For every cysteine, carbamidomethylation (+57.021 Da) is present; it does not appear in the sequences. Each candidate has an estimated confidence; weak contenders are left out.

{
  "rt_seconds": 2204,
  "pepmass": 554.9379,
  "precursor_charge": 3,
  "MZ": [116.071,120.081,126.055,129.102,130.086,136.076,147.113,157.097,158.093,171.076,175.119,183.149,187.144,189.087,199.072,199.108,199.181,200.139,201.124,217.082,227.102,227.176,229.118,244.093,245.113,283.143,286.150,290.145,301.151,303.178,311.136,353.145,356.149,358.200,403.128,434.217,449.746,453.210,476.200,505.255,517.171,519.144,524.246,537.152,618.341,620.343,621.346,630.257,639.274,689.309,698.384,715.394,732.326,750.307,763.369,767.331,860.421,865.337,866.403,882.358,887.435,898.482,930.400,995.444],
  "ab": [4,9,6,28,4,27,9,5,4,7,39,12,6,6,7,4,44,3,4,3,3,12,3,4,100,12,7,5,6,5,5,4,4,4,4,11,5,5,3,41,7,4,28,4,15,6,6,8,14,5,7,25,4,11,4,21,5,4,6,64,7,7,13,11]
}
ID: ESGM(+15.99)NLKGDPLAMQR
Certainty: 99%
Close rivals: none
Modified residues: oxidation on M4
Elemental formula: C67H115N21O24S2
Calculated monoisotopic mass: 1661.7865 Da
Error: +3.2 ppm
Share of listed intensity explained: 28%
Bonds covered: 8 of 14
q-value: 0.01
Residues the ladder does not order: E1-S2, G3-K7, G8-D9
Marked peaks: 158.09 [y1-NH3+], 175.12 [y1+], 189.09 [a2+], 199.07 [b2-H2O+], 217.08 [b2+], 286.15 [y2-NH3+], 301.15 [internal-KGD], 303.18 [y2+], 358.20 [y6++], 403.13 [b4-H2O+], 434.22 [y3+], 505.26 [y4+], 517.17 [b5-H2O+], 618.34 [y5+], 630.26 [b6-H2O+], 715.39 [y6+], 887.44 [y8+], 930.40 [b9-H2O+]

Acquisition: Digestion: trypsin. Instrument used: Q Exactive. Fragmentation used: HCD.